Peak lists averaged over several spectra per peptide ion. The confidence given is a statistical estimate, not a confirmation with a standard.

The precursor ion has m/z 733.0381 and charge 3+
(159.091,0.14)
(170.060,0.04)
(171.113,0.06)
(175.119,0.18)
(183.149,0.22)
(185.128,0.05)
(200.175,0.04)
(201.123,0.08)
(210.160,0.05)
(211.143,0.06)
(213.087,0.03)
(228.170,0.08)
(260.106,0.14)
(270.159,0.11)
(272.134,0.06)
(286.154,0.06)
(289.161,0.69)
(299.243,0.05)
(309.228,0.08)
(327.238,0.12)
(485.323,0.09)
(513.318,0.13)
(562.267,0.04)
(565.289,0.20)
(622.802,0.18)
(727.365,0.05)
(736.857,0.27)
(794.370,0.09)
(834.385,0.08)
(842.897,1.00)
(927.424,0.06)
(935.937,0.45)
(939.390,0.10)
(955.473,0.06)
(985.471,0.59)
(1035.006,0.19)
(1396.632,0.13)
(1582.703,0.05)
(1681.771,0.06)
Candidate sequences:
1) KVVWPDLDDAQRQELDNR (secure, 99%)
Modified residues: none
Chemical formula: C94H149N29O32
Calculated mass: 2196.0923 Da
Organism: Escherichia coli
Ion assignments: 159.091 imm W | 175.119 y1 | 200.175 a2 | 210.160 b2-H2O | 211.143 b2-NH3 | 213.087 int. PD | 228.170 b2 | 272.134 y2-NH3 | 286.154 int. VW | 289.161 y2 | 299.243 a3 | 309.228 b3-H2O | 327.238 b3 | 485.323 a4 | 513.318 b4 | 565.289 y9^2+ | 622.802 y10^2+ | 727.365 p-NH3^3+ | 736.857 y12^2+ | 794.370 y13^2+ | 834.385 y14-NH3^2+ | 842.897 y14^2+ | 927.424 y15-NH3^2+ | 935.937 y15^2+ | 985.471 y16^2+ | 1035.006 y17^2+

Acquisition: The analysed material came from Escherichia coli. Fragmentation technique: HCD.